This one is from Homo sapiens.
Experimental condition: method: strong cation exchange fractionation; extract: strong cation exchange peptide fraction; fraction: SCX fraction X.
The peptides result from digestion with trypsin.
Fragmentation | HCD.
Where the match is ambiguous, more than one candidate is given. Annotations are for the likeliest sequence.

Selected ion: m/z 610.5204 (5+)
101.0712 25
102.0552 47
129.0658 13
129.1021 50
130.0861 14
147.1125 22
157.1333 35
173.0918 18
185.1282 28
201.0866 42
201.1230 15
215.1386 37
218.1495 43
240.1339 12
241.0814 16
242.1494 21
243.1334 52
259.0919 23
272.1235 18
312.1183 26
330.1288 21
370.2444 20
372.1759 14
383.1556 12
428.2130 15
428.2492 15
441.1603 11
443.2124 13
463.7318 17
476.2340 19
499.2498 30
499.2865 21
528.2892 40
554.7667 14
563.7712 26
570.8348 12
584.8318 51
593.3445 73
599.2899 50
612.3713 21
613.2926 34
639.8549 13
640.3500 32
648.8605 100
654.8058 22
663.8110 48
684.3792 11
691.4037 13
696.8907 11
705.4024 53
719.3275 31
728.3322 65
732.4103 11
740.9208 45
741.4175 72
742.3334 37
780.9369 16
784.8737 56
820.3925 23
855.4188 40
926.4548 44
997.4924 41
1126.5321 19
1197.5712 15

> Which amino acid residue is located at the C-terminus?
Lysine, symbol K.

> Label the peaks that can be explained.
147.1125 is y(1), 218.1495 is y(2), 476.2340 is y(4), 613.2926 is y(5), 742.3334 is y(6), 855.4188 is y(7), 428.2130 is y(7)++, 926.4548 is y(8), 463.7318 is y(8)++, 997.4924 is y(9), 499.2498 is y(9)++, 1126.5321 is y(10), 563.7712 is y(10)++, 1197.5712 is y(11), 599.2899 is y(11)++, 663.8110 is y(12)++, 728.3322 is y(13)++, 784.8737 is y(14)++, 820.3925 is y(15)++, 370.2444 is b(3), 499.2865 is b(4), 612.3713 is b(5), 741.4175 is b(6), 528.2892 is b(9)++, 584.8318 is b(10)++, 648.8605 is b(11)++, 705.4024 is b(12)++, 740.9208 is b(13)++, 129.1021 is y(1)-H2O, 130.0861 is y(1)-NH3, 201.1230 is y(2)-NH3, 554.7667 is y(10)-H2O++, 654.8058 is y(12)-H2O++, 719.3275 is y(13)-H2O++, 240.1339 is b(2)-NH3, 639.8549 is b(11)-H2O++, 640.3500 is b(11)-NH3++, 696.8907 is b(12)-NH3++, 732.4103 is b(13)-NH3++, 157.1333 is int(LA-CO), 173.0918 is int(EA-CO), 185.1282 is int(LA), 201.0866 is int(EA), 215.1386 is int(IE-CO), 241.0814 is int(EE-H2O), 242.1494 is int(QI), 243.1334 is int(IE), 259.0919 is int(EE), 272.1235 is int(AEA), 312.1183 is int(EEA-H2O), 330.1288 is int(EEA), 372.1759 is int(ELE), 428.2492 is int(KADI), 443.2124 is int(ALEE), 101.0712 is immonium Q, 102.0552 is immonium E

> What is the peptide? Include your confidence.
1) KQIELEKADIQLALEEAEAALEHEEAK [99%]

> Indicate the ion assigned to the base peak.
The ion b(11)++ accounts for m/z 648.8605: the first 11 residues (KQIELEKADIQ), charge 2+.

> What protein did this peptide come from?
Myosin-3 (MYH3, P11055), residues 1532 to 1558.

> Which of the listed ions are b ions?
b3, b4, b5, b6, b9, b10, b11, b12 and b13.

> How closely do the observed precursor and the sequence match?
theoretical_mz=610.5205; error=-0.2 ppm.